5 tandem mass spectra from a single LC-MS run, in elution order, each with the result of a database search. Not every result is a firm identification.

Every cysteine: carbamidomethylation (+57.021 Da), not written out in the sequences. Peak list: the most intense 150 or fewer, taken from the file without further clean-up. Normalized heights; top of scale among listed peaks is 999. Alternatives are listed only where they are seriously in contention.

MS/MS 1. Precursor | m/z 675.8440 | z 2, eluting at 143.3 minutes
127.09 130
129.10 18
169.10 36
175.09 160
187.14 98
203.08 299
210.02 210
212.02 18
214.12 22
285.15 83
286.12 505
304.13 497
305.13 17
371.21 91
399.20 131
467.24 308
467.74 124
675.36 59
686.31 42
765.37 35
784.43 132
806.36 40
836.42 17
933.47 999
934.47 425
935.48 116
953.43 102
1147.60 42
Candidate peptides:
#1 AMTLPAMTDAVTK isolated at M+1, very likely, 85%
#2 AMTLPEMTGAVTK isolated at M+1, long shot, 5%
Modified residues: none
Formula: C57H100N14O19S2
Calculated mass: 1348.6731 Da
Matched intensity: 78%
Protein match: Tol-Pal system protein TolR (tolR, Q88NI7)
Residues whose order the peaks leave open: A1-M2, M7-K13
Ions assigned for the leading candidate: y1-H2O at 129.10, internal PA at 169.10, a2 at 175.09, b2 at 203.08, b3-H2O at 286.12, b3 at 304.13, b3 M+1 at 305.13, b4-H2O at 399.20, y9²⁺ at 467.24, y9²⁺ M+1 at 467.74, y7 at 765.37, y8 at 836.42, y9 at 933.47, y9 M+1 at 934.47, y9 M+2 at 935.48, y11 at 1147.60

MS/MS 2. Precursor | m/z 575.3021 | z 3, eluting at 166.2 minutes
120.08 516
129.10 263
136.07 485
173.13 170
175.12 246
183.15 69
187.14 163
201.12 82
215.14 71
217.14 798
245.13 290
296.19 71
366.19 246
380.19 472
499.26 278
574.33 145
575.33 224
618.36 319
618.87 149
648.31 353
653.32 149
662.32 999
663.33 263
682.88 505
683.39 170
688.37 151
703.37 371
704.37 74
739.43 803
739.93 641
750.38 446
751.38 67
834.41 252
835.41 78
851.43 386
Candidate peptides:
#1 GRVGEYPITPDFMLK isolated at M+1, very likely, 90%
Modified residues: none
Formula: C79H123N19O22S
Calculated mass: 1721.8811 Da
Matched intensity: 56%
Protein match: Phosphoglucosamine mutase (glmM, Q88DV3)
Residues whose order the peaks leave open: G1-E5, D11-K15
Ions assigned: Imm-F at 120.08, y1-H2O at 129.10, Imm-Y at 136.07, internal IT-CO at 187.14, internal IT at 215.14, internal ML-CO at 217.14, internal ML at 245.13, b7²⁺ at 380.19, b5 at 499.26, y5 at 653.32, b6 at 662.32, b6 M+1 at 663.33, y6 at 750.38, y6 M+1 at 751.38, y7-NH3 at 834.41, y7-NH3 M+1 at 835.41, y7 at 851.43

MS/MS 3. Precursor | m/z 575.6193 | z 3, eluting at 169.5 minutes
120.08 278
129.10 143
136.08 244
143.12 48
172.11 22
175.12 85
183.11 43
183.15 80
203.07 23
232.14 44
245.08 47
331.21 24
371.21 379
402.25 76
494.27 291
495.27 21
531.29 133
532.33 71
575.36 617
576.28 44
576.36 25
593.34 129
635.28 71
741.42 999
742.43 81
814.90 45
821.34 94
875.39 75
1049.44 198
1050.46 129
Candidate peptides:
#1 IPAWYDEAGQVYVGR isolated at M+1, very likely, 90%
Modified residues: none
Formula: C80H114N20O23
Calculated mass: 1722.8366 Da
Matched intensity: 22%
Protein match: Valine--tRNA ligase (valS, Q88P76)
Residues whose order the peaks leave open: I1-E7, A8-Q10
Ions assigned: Imm-Y at 136.08, y1 at 175.12, a2 at 183.15, y2 at 232.14, y3 at 331.21, y4 at 494.27, y4 M+1 at 495.27, y5 at 593.34, b7 at 875.39

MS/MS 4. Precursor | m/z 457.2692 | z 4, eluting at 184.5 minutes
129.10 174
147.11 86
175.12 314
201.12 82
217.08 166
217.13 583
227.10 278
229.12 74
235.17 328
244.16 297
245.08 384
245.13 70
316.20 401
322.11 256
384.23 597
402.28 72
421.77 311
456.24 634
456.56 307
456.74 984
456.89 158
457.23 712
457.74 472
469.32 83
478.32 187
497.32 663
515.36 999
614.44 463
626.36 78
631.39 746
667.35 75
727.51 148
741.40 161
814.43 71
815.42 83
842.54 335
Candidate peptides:
#1 LRNLEDELDLVLVKR isolated at M+1, near certain, 99%
Modified residues: none
Formula: C80H141N23O25
Calculated mass: 1824.0469 Da
Matched intensity: 43%
Protein match: Transcriptional regulator, LysR family (PP_4601, Q88E66)
Residues whose order the peaks leave open: L1-N3, V13-K14
Ions assigned: y1 at 175.12, internal LD-CO at 201.12, internal ED-CO at 217.08, internal LD at 229.12, internal ED at 245.08, b3 at 384.23, y3 at 402.28, y7²⁺ at 421.77, a4 at 469.32, y8²⁺ at 478.32, b4 at 497.32, y4 at 515.36, y5 at 614.44, b5 at 626.36, y6 at 727.51, b6 at 741.40, y7 at 842.54

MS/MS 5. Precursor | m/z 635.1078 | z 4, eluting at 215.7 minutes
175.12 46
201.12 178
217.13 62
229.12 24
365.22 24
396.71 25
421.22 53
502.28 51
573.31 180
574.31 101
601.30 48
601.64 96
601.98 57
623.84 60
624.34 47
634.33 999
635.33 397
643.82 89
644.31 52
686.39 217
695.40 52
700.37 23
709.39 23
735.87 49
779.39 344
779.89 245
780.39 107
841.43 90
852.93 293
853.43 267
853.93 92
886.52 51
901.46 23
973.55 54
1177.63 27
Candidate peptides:
#1 EVTKHLPNVEVIGFSSLLAHFAK isolated at M+1, toss-up, 60%
#2 EVTKHLPNVEVLGFSSLLAHFAK isolated at M+1, long shot, 25%
Ions assigned for the leading candidate: a2 at 201.12, b2 at 229.12, y3 at 365.22, y4 at 502.28, y5 at 573.31, b11²⁺ at 623.84, b11²⁺ M+1 at 624.34, y6 at 686.39, y13²⁺ at 695.40, b13-NH3²⁺ at 700.37, y8 at 886.52, y9 at 973.55, y11 at 1177.63

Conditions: The material is from Pseudomonas putida KT2440. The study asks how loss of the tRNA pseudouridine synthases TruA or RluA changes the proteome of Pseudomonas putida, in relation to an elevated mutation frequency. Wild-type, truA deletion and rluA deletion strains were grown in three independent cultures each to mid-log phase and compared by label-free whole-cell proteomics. Sample conditions: strain: PaW85 (KT2440 isogenic); material: whole cells; genotype: rluA deletion; medium: M9 glucose + casamino acids; time: mid-log phase. Digestion protease: trypsin. MS used: LTQ Orbitrap XL.